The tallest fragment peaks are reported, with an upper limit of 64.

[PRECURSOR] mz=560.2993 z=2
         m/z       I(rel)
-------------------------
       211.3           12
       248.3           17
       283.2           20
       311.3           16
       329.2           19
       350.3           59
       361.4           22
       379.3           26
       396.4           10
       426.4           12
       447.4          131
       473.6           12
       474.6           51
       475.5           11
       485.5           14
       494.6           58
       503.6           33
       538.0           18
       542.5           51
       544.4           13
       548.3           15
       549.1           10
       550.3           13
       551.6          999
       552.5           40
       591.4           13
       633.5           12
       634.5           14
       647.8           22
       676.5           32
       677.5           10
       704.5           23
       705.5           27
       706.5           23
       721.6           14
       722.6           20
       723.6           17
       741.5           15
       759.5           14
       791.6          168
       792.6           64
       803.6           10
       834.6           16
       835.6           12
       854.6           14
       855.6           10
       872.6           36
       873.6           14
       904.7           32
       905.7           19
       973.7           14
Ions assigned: [(361.4, "y3"), (494.6, "y9-18(2+)"), (503.6, "y9(2+)"), (551.6, "precursor-18(2+)"), (676.5, "y6"), (677.5, "y6 13C"), (791.6, "y7"), (792.6, "y7 13C"), (872.6, "b9"), (873.6, "b9 13C"), (904.7, "y8"), (905.7, "y8 13C")]
Putative IDs:
#1 GGTIDDTVITK [0.99]
Modified residues: none | Chemical formula: C47H82N12O19 | Calculated mass: 1118.5819 Da | Precursor error: +1.9 ppm | Explained intensity: 63% | Cleavages seen: 6 of 10 | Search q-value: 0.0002 | Neutral mass: 1118.584 Da

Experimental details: Species: Selaginella moellendorffii. Recorded for this sample: run type: fraction series; material: green tissue; extract: native protein extract, size exclusion chromatography; fraction: SEC fraction 12. Proteolysis was carried out with trypsin. Which instrument? Orbitrap Fusion Lumos. Fragment m/z values are accurate only to about 0.5.